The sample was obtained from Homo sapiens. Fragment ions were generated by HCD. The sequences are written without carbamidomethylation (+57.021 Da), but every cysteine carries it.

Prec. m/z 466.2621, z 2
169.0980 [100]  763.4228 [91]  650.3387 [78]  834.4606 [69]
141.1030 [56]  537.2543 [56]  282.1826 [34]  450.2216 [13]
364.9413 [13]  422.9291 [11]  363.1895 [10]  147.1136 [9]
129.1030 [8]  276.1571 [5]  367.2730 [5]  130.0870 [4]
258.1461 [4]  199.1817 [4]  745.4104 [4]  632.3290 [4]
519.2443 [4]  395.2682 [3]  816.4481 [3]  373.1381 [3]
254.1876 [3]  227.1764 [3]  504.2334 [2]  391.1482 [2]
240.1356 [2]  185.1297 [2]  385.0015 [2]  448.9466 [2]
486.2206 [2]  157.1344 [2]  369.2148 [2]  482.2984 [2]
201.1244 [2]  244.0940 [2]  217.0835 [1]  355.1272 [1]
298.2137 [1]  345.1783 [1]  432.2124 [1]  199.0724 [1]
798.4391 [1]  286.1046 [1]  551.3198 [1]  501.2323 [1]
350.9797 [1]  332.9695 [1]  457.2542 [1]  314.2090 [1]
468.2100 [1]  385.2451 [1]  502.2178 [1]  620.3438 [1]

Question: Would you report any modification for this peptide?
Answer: No modifications to list.

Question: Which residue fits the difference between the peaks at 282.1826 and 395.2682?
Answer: It works out to 113.0856, which fits leucine or isoleucine (L/I) (residue mass 113.0841).

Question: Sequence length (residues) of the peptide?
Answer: Its length is 9 residues.

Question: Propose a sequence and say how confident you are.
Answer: PAIISSSEK [almost certain, 99%]

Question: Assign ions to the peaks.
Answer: 169.0980 b(2), 763.4228 y(7), 650.3387 y(6), 834.4606 y(8), 141.1030 a(2), 537.2543 y(5), 282.1826 b(3), 450.2216 y(4), 363.1895 y(3), 147.1136 y(1), 129.1030 y(1)-H2O, 276.1571 y(2), 367.2730 a(4), 130.0870 y(1)-NH3, 258.1461 y(2)-H2O, 199.1817 internal-II-CO, 745.4104 y(7)-H2O, 632.3290 y(6)-H2O, 519.2443 y(5)-H2O, 395.2682 b(4), 816.4481 y(8)-H2O, 254.1876 a(3), 227.1764 internal-II, 391.1482 internal-SSSE, 185.1297 internal-AI, 157.1344 internal-AI-CO, 482.2984 b(5), 201.1244 internal-IS, 217.0835 internal-SE, 298.2137 internal-AII, 345.1783 y(3)-H2O, 432.2124 y(4)-H2O, 199.0724 internal-SE-H2O, 551.3198 b(6)-H2O, 457.2542 prec-H2O++, 314.2090 internal-IIS, 385.2451 internal-AIIS